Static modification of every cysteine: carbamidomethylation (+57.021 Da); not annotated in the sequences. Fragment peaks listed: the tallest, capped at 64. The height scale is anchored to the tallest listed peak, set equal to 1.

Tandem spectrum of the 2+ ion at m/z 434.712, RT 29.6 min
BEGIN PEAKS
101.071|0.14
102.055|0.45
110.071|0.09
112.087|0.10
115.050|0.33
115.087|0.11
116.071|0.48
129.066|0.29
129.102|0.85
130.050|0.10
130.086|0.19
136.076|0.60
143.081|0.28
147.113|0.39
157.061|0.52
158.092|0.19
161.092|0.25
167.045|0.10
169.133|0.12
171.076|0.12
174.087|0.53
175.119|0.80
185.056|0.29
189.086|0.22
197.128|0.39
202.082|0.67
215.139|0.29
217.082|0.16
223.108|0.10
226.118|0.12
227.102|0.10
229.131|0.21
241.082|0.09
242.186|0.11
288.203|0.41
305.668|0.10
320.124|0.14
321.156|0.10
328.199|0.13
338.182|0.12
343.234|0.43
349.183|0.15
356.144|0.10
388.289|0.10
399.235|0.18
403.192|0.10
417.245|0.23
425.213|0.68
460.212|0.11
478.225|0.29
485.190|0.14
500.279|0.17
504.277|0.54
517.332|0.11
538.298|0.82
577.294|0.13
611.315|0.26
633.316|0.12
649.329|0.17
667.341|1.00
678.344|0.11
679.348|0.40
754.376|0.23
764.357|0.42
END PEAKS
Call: NSELSYR
ID confidence: 98%
Modifications: none
Theoretical neutral mass: 867.4086 Da
Bond coverage: 6 of 6
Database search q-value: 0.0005
Species: Homo sapiens
Stretches of unproven order: none
Ions assigned:
BEGIN PEAKS
101.071|0.14 <unassigned>
102.055|0.45 <Imm-E>
110.071|0.09 <unassigned>
112.087|0.10 <Imm-R-17>
115.050|0.33 <unassigned>
115.087|0.11 <unassigned>
116.071|0.48 <unassigned>
129.066|0.29 <unassigned>
129.102|0.85 <unassigned>
130.050|0.10 <unassigned>
130.086|0.19 <unassigned>
136.076|0.60 <Imm-Y>
143.081|0.28 <unassigned>
147.113|0.39 <unassigned>
157.061|0.52 <unassigned>
158.092|0.19 <y1-17>
161.092|0.25 <unassigned>
167.045|0.10 <unassigned>
169.133|0.12 <unassigned>
171.076|0.12 <unassigned>
174.087|0.53 <a2>
175.119|0.80 <y1>
185.056|0.29 <b2-17>
189.086|0.22 <unassigned>
197.128|0.39 <unassigned>
202.082|0.67 <b2>
215.139|0.29 <unassigned>
217.082|0.16 <unassigned>
223.108|0.10 <unassigned>
226.118|0.12 <unassigned>
227.102|0.10 <unassigned>
229.131|0.21 <unassigned>
241.082|0.09 <unassigned>
242.186|0.11 <unassigned>
288.203|0.41 <unassigned>
305.668|0.10 <unassigned>
320.124|0.14 <unassigned>
321.156|0.10 <y2-17>
328.199|0.13 <unassigned>
338.182|0.12 <y2>
343.234|0.43 <unassigned>
349.183|0.15 <unassigned>
356.144|0.10 <unassigned>
388.289|0.10 <unassigned>
399.235|0.18 <unassigned>
403.192|0.10 <unassigned>
417.245|0.23 <unassigned>
425.213|0.68 <y3>
460.212|0.11 <unassigned>
478.225|0.29 <unassigned>
485.190|0.14 <unassigned>
500.279|0.17 <unassigned>
504.277|0.54 <unassigned>
517.332|0.11 <unassigned>
538.298|0.82 <y4>
577.294|0.13 <unassigned>
611.315|0.26 <unassigned>
633.316|0.12 <unassigned>
649.329|0.17 <y5-18>
667.341|1.00 <y5>
678.344|0.11 <unassigned>
679.348|0.40 <unassigned>
754.376|0.23 <y6>
764.357|0.42 <unassigned>
END PEAKS

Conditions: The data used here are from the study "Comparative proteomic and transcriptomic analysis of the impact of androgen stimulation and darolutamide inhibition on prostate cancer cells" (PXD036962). Species of origin: Homo sapiens. Experimental condition: strain: VCaP; material: prostate cancer cell line. The sample was digested using trypsin. The spectra come from Q Exactive Plus, and fragmentation was by HCD.